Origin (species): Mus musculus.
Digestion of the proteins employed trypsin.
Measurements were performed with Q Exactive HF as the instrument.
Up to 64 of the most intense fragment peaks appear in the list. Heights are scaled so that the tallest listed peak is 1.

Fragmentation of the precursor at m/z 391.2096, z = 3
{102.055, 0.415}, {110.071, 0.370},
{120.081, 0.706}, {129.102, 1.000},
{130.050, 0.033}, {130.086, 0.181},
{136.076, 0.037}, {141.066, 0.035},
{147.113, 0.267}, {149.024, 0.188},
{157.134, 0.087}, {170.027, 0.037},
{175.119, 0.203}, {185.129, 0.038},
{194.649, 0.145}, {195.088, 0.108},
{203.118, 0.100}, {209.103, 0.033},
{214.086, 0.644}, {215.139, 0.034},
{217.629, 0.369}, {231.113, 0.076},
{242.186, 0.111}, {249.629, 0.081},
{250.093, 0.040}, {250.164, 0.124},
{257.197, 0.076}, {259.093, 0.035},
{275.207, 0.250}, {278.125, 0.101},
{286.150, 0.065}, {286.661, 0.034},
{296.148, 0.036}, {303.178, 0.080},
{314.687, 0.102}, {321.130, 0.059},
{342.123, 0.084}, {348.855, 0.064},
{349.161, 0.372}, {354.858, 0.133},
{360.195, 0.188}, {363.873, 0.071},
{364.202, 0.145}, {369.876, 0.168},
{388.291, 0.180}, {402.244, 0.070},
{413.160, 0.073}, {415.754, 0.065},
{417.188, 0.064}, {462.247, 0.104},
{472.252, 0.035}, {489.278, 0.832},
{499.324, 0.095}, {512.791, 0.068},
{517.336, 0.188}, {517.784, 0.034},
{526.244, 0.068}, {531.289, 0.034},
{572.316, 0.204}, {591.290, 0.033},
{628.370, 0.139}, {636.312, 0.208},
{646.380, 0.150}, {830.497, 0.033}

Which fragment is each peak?
147.113 y1, 275.207 y2, 388.291 y3, 194.649 y3^2, 517.336 y4, 646.380 y5, 830.497 y7, 415.754 y7^2, 512.791 y9^2, 342.123 b3, 413.160 b4, 526.244 b5, 129.102 y1-18, 130.086 y1-17, 257.197 y2-18, 499.324 y4-18, 250.164 y4-18^2, 628.370 y5-18, 314.687 y5-18^2, 141.066 b2-64, 278.125 b3-64, 349.161 b4-64, 462.247 b5-64, 591.290 b6-64, 369.876 precursor-64^3, 102.055 E immonium, 110.071 H immonium

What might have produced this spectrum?
M(ox)GHALEEIKK
Reliability: very strong

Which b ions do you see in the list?
b3, b4 and b5.

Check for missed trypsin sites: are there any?
Cleavage did not occur after K9; the total is 1.

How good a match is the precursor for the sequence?
The calculated m/z is 391.2095, so the error is +0.2 ppm.